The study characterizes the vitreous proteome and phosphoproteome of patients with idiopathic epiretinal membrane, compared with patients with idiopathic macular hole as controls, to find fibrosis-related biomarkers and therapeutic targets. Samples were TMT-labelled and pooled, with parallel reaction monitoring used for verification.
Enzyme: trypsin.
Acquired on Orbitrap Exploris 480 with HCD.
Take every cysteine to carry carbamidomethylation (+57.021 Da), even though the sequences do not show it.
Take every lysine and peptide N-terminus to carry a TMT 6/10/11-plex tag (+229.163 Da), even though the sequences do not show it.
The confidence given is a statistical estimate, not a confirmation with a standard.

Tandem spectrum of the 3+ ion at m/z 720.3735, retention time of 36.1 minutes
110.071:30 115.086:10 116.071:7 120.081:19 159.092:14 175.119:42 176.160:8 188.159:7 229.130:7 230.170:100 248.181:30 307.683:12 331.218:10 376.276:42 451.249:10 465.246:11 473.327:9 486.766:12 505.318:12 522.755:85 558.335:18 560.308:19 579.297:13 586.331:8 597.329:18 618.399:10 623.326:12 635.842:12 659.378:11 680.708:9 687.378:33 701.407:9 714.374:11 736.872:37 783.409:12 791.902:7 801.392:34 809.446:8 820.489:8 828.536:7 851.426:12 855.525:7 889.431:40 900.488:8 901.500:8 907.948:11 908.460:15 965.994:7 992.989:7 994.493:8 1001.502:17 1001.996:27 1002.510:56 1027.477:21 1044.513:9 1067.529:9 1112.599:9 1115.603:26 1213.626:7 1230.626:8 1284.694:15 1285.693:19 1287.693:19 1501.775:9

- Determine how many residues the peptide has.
  The peptide is 16 residues long.

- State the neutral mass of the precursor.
  Applying (m/z − 1.00728) × 3 yields 2158.099 Da.

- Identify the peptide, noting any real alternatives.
    NNRWEDILSDEVNVAR | confident, 99%

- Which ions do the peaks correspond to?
  175.12 -> y(1), 558.34 -> y(5), 687.38 -> y(6), 889.43 -> y(8), 1002.51 -> y(9), 1115.60 -> y(10), 1230.63 -> y(11), 851.43 -> y(14) 2+, 908.46 -> y(15) 2+, 307.68 -> b(3) 2+, 465.25 -> b(5) 2+, 1044.51 -> b(6), 522.76 -> b(6) 2+, 579.30 -> b(7) 2+, 635.84 -> b(8) 2+, 736.87 -> b(10) 2+, 801.39 -> b(11) 2+, 907.95 -> b(13) 2+, 992.99 -> b(15) 2+, 229.13 -> y(2)-NH3, 1213.63 -> y(11)-NH3, 597.33 -> b(3)-NH3, 783.41 -> b(4)-NH3, 1027.48 -> b(6)-NH3, 714.37 -> prec-H2O 3+, 159.09 -> W immonium, 230.17 -> tag ion